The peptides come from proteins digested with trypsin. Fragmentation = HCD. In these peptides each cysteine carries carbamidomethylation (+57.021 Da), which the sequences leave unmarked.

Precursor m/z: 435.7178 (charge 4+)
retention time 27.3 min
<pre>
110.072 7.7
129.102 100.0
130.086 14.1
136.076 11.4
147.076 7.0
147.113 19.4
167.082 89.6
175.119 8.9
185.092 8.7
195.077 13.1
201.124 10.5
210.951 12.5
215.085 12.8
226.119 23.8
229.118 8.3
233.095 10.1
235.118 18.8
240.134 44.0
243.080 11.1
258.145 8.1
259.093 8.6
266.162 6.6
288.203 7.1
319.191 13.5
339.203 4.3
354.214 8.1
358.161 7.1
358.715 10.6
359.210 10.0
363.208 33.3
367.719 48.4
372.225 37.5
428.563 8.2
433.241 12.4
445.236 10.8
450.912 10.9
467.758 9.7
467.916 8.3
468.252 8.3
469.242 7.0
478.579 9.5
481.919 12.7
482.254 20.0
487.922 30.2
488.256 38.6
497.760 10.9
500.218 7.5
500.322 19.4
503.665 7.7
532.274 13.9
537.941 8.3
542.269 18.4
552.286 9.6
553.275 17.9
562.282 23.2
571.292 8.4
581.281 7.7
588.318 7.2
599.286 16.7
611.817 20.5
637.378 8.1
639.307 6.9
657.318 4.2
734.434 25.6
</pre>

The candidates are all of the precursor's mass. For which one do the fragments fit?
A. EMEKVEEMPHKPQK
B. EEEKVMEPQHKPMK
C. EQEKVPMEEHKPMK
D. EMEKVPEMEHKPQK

Option A.

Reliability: 99%
Fragment matches:
110.07: imm. H
129.10: y1-H2O
130.09: y1-NH3
147.11: y1
233.10: a2
243.08: b2-H2O
258.15: y2-NH3
319.19: y5 2+
354.21: y3-H2O
358.16: internal-VEE
359.21: y6-NH3 2+
367.72: y6 2+
372.23: y3
433.24: y7 2+
450.91: y11 3+
488.26: internal-MEKV
497.76: y8 2+
500.22: b4-H2O
500.32: y4
553.28: y9-H2O 2+
562.28: y9 2+
599.29: b5-H2O
611.82: y10 2+
637.38: y5
734.43: y6